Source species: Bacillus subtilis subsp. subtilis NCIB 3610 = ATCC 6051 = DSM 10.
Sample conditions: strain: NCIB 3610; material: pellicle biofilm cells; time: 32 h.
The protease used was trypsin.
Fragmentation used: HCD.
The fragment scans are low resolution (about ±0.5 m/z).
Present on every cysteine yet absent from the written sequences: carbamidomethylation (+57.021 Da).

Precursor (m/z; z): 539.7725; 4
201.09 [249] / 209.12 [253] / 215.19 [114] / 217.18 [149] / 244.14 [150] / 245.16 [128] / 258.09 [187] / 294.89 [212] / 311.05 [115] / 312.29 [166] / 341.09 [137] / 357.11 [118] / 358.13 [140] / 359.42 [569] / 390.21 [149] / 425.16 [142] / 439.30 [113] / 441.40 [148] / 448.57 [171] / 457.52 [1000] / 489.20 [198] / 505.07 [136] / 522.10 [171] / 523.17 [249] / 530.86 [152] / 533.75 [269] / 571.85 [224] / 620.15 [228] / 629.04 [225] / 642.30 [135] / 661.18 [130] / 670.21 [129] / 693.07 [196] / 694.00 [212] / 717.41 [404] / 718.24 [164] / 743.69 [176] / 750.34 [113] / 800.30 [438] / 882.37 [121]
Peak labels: 209.12 -> b2-H2O | 359.42 -> y6²⁺ | 390.21 -> y3 | 489.20 -> y4 | 533.75 -> y14³⁺ | 620.15 -> y5 or b11²⁺ | 717.41 -> y6 | 718.24 -> y6+i | 800.30 -> y14²⁺
Match: EPDDTPVRLTDEAPMVSKR
Estimated confidence: good
Chemical formula: C90H150N26O33S; Backbone bonds with an ion: 4 of 18; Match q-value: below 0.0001; Protein: DEAD-box ATP-dependent RNA helicase CshA (cshA, P96614); Residues: 426-444; Taxon: Bacillus subtilis; Stretches of unproven order: E1-T5, P6-A13, P14-M15, S17-R19